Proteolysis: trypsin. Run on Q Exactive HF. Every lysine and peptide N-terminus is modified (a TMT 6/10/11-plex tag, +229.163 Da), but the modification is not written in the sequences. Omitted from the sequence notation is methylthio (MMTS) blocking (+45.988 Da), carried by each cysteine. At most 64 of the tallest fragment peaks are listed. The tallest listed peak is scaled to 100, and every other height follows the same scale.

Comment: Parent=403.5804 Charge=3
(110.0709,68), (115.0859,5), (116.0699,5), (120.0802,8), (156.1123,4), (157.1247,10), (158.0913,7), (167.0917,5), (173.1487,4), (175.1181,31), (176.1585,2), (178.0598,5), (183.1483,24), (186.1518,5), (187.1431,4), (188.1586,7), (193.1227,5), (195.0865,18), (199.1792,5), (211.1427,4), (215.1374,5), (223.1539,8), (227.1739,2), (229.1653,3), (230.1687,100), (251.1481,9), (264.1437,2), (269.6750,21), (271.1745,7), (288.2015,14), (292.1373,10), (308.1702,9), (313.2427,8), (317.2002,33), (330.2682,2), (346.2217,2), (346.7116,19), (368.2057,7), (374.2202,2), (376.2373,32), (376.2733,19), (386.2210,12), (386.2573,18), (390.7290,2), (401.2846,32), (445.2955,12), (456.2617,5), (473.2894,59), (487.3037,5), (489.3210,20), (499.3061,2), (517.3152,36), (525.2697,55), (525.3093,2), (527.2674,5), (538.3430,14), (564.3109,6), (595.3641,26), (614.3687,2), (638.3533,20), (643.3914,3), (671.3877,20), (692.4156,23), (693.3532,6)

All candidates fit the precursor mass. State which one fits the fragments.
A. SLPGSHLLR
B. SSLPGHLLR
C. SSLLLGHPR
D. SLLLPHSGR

Answer: B
Matches among the b and y ions: 7 for A, 12 for B, 5 for C and 2 for D.

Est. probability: 99%
Fragment matches:
mz,ion
110.0709,imm H
158.0913,y_1-17
167.0917,int GH-28
175.1181,y_1
183.1483,int LP-28
195.0865,int GH
199.1792,int LL-28
211.1427,int LP
223.1539,int HL-28
227.1739,int LL
230.1687,cleaved tag
251.1481,int HL
269.6750,y_4(2+)
271.1745,y_2-17
288.2015,y_2
292.1373,int PGH
308.1702,int GHL
317.2002,b_1
346.7116,y_6(2+)
376.2373,a_2
386.2210,b_2-18
401.2846,y_3
489.3210,a_3
499.3061,b_3-18
517.3152,b_3
538.3430,y_4
595.3641,y_5
614.3687,b_4
643.3914,a_5
671.3877,b_5
692.4156,y_6